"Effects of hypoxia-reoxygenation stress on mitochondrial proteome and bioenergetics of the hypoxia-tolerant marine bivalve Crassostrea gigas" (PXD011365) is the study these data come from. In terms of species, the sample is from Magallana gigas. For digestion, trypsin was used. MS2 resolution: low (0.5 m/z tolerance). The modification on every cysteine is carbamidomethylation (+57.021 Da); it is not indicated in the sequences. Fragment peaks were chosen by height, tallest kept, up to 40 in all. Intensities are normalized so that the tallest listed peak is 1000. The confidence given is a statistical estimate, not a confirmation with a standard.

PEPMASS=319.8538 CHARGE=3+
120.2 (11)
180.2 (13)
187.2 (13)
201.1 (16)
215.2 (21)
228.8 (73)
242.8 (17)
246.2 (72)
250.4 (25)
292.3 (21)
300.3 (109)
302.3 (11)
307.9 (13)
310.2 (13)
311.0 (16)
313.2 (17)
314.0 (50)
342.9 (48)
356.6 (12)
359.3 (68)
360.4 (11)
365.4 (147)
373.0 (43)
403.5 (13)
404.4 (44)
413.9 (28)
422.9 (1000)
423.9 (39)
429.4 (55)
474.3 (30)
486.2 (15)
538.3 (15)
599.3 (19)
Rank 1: LDRVDLAR, probability 99%
Modified residues: none
Formula: C40H72N14O13
Theoretical neutral mass: 956.5403 Da
Mass error: -0.8 ppm
Matched intensity: 71%
Bonds covered: 5 of 7
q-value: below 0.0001
Precursor neutral mass: 956.540 Da
Order not fixed by the main ion series: R3-V4, A7-R8
Fragment ions: [(246.2, "y2"), (359.3, "y3"), (474.3, "y4"), (365.4, "y6++"), (422.9, "y7++"), (300.3, "b5++"), (314.0, "prec-H2O+++"), (360.4, "y3 iso1")]